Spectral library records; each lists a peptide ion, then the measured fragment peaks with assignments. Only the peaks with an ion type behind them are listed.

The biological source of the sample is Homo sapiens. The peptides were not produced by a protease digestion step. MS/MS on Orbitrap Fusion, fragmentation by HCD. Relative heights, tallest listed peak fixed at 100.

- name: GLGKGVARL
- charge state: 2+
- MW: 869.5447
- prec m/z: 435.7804
| mz | Abundance | Ion |
| ----- | ----- | ----- |
| 84.080 | 48 | imm. K-NH3 |
| 86.096 | 58 | imm. L/I |
| 112.087 | 4 | imm. R-NH3 |
| 129.102 | 83 | int. GV-CO |
| 143.117 | 70 | a2 |
| 157.097 | 5 | int. GV |
| 171.112 | 14 | b2 |
| 186.123 | 34 | int. GK |
| 198.124 | 1 | b5-H2O++ |
| 210.124 | 2 | b3-H2O |
| 228.135 | 3 | b3 |
| 271.177 | 4 | y2-NH3 |
| 288.202 | 3 | y2 |
| 313.703 | 2 | y6-NH3++ |
| 322.216 | 5 | y6++ |
| 338.218 | 3 | b4-H2O |
| 342.213 | 4 | y3-NH3 |
| 350.727 | 23 | y7++ |
| 359.240 | 9 | y3 |
| 361.719 | 6 | b8-NH3++ |
| 370.231 | 2 | b8++ |
| 384.235 | 4 | int. GVAR |
| 395.239 | 2 | b5-H2O |
| 407.271 | 2 | y8++ |
| 413.250 | 2 | b5 |
| 426.775 | 3 | precursor-H2O++ |
| 458.308 | 10 | y4 |
| 498.302 | 2 | y5-NH3 |
| 515.330 | 100 | y5 |
| 643.424 | 9 | y6 |
| 683.418 | 4 | y7-NH3 |
| 700.445 | 48 | y7 |
$$$$
Probability: 99%

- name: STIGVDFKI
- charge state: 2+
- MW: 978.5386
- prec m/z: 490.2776
| mz | Abundance | Ion |
| ----- | ----- | ----- |
| 84.081 | 22 | imm. K-NH3 |
| 86.096 | 100 | imm. L/I |
| 120.081 | 9 | imm. F |
| 129.102 | 61 | int. GV-CO |
| 132.102 | 9 | y1 |
| 143.118 | 10 | int. IG-CO |
| 157.097 | 8 | int. GV |
| 161.092 | 16 | a2 |
| 171.077 | 5 | b2-H2O |
| 171.113 | 7 | int. IG |
| 187.144 | 6 | int. TI-CO |
| 189.087 | 22 | b2 |
| 197.129 | 1 | int. TI-H2O |
| 215.139 | 3 | int. TI |
| 243.171 | 2 | y2-NH3 |
| 260.197 | 11 | y2 |
| 272.125 | 12 | int. GVD |
| 274.177 | 2 | a3 |
| 276.171 | 8 | int. FK |
| 284.161 | 15 | b3-H2O |
| 302.171 | 2 | b3 |
| 359.193 | 3 | b4 |
| 385.208 | 3 | int. IGVD |
| 391.198 | 7 | int. DFK |
| 396.237 | 11 | y7++ |
| 407.266 | 9 | y3 |
| 419.193 | 4 | int. GVDF |
| 424.730 | 2 | b8++ |
| 458.261 | 3 | b5 |
| 481.272 | 12 | precursor-H2O++ |
| 504.282 | 2 | y4-H2O |
| 522.292 | 11 | y4 |
| 555.278 | 2 | b6-H2O |
| 573.288 | 2 | b6 |
| 621.360 | 5 | y5 |
| 660.371 | 3 | y6-H2O |
| 678.382 | 39 | y6 |
| 791.466 | 27 | y7 |
| 848.451 | 4 | b8 |
$$$$
Probability: 99%